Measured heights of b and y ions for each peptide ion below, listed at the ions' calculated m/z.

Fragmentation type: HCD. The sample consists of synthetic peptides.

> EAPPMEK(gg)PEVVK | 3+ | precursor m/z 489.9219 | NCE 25
147.113   9 (y1),
173.128   2 (y3^2),
201.087   7 (b2),
246.181   5 (y2),
286.176   15 (y5^2),
345.250   4 (y3),
395.193   1 (b4),
407.245   12 (y6^2),
471.766   4 (y7^2),
474.292   4 (y4),
537.287   9 (y8^2),
571.345   52 (y5),
585.813   72 (y9^2),
634.339   100 (y10^2),
655.276   1 (b6),
669.858   2 (y11^2),
813.483   3 (y6),
942.525   2 (y7),
1073.566   1 (y8)

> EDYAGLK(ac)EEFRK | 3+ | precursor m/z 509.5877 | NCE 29
147.113   3 (y1),
245.077   4 (b2),
303.214   2 (y2),
439.740   24 (y6^2),
450.282   5 (y3),
496.282   13 (y7^2),
524.793   100 (y8^2),
560.311   79 (y9^2),
579.325   7 (y4),
641.843   24 (y10^2),
699.357   7 (y11^2),
708.367   18 (y5),
878.473   13 (y6),
1048.579   4 (y8)

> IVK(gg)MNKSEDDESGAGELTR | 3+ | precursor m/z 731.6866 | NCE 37
175.119   22 (y1),
213.160   16 (b2),
276.167   13 (y2),
352.190   4 (y7^2),
389.251   28 (y3),
455.298   11 (b3),
518.293   9 (y4),
575.315   63 (y5),
646.352   29 (y6),
703.373   93 (y7),
747.339   11 (y14^2),
790.405   100 (y8),
804.361   4 (y15^2),
869.881   6 (y16^2),
919.448   36 (y9),
990.950   14 (y17^2),
1034.475   31 (y10),
1040.484   5 (y18^2),
1149.502   24 (y11),
1278.544   20 (y12),
1365.576   40 (y13)

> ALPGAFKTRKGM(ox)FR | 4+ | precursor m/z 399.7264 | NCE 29
175.119   2 (y1),
185.128   9 (b2),
396.222   2 (y9^3),
419.901   3 (y10^3),
438.908   20 (y11^3),
456.248   4 (y7^2),
471.259   100 (y12^3),
520.295   5 (y8^2),
593.829   7 (y9^2),
629.348   8 (y10^2),
657.859   33 (y11^2)

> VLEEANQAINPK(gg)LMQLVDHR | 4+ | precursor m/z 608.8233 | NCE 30
156.593   1 (y2^2),
175.119   10 (y1),
213.160   41 (b2),
263.640   2 (y4^2),
312.178   46 (y2),
320.182   2 (y5^2),
342.202   6 (b3),
384.212   2 (y6^2),
427.205   16 (y3),
449.732   3 (y7^2),
450.915   6 (y10^3),
471.245   6 (b4),
488.930   2 (y11^3),
506.274   2 (y8^2),
526.273   19 (y4),
542.282   4 (b5),
550.303   2 (y13^3),
592.989   1 (y14^3),
627.343   6 (y9^2),
631.004   3 (y15^3),
639.357   19 (y5),
654.683   2 (y16^3),
656.325   4 (b6),
675.869   100 (y10^2),
697.697   1 (y17^3),
711.373   1 (b12^2),
732.891   55 (y11^2),
740.711   2 (y18^3),
767.416   16 (y6),
767.915   1 (b13^2),
778.406   6 (y19^3),
784.384   7 (b7),
789.433   34 (y12^2),
824.951   35 (y13^2),
855.421   6 (b8),
888.981   10 (y14^2),
898.456   18 (y7),
946.002   11 (y15^2),
981.521   8 (y16^2),
1011.540   13 (y8),
1046.042   3 (y17^2),
1253.678   2 (y9),
1350.731   6 (y10),
1464.774   2 (y11)

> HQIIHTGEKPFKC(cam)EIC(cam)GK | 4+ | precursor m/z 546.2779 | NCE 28
147.113   50 (y1),
315.180   50 (b5^2),
472.930   25 (b12^3),
492.293   50 (b4),
682.348   50 (y17^3),
698.342   25 (y11^2),
726.852   50 (y12^2),
766.322   50 (y6),
777.376   100 (y13^2)

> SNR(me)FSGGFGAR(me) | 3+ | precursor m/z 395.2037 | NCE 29
186.603   3 (b3^2),
189.135   24 (y1),
202.082   4 (b2),
232.634   11 (y4^2),
260.172   8 (y2),
289.656   3 (y6^2),
303.653   2 (b5^2),
317.193   100 (y3),
372.199   13 (b3),
464.262   25 (y4),
491.764   13 (y9^2),
498.238   2 (b10^2),
519.267   8 (b4),
521.283   20 (y5),
548.786   21 (y10^2),
578.305   43 (y6),
606.299   7 (b5),
663.321   7 (b6),
665.337   9 (y7),
720.342   28 (b7),
812.405   1 (y8)

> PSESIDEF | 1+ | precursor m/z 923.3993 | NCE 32
166.086   8 (y1),
185.092   38 (b2),
314.135   62 (b3),
401.167   100 (b4),
629.278   39 (b6),
758.320   9 (b7)

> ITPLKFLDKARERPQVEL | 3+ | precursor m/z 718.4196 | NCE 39
132.102   14 (y1),
215.139   20 (b2),
312.192   4 (b3),
549.307   3 (y9^2),
585.324   9 (y5),
613.354   92 (y10^2),
670.868   18 (y11^2),
727.410   21 (y12^2),
741.425   13 (y6),
800.944   82 (y13^2),
864.991   100 (y14^2),
870.468   10 (y7),
921.533   50 (y15^2),
970.060   47 (y16^2),
1225.701   7 (y10)

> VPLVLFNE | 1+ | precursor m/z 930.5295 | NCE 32
197.128   15 (b2),
262.103   10 (y2),
310.213   100 (b3),
409.172   6 (y3),
409.281   51 (b4),
522.256   4 (y4),
522.365   24 (b5),
621.324   2 (y5),
669.433   8 (b6),
783.476   3 (b7),
831.461   5 (y7)

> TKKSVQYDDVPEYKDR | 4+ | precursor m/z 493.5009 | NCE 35
175.119   22 (y1),
209.624   1 (y3^2),
230.150   8 (b2),
272.676   2 (b5^2),
290.146   12 (y2),
291.156   22 (y4^2),
336.706   2 (b6^2),
358.245   2 (b3),
404.203   100 (y6^2),
418.241   25 (y3),
445.277   3 (b4),
453.738   15 (y7^2),
475.751   5 (b8^2),
511.251   6 (y8^2),
533.264   24 (b9^2),
544.345   4 (b5),
568.765   12 (y9^2),
581.304   41 (y4),
582.798   7 (b10^2),
623.983   1 (y15^3),
650.296   7 (y10^2),
672.404   5 (b6),
710.347   22 (y5),
807.400   80 (y6),
906.468   3 (y7),
935.471   2 (y15^2),
1021.495   3 (y8),
1065.521   3 (b9),
1136.522   2 (y9),
1164.589   2 (b10)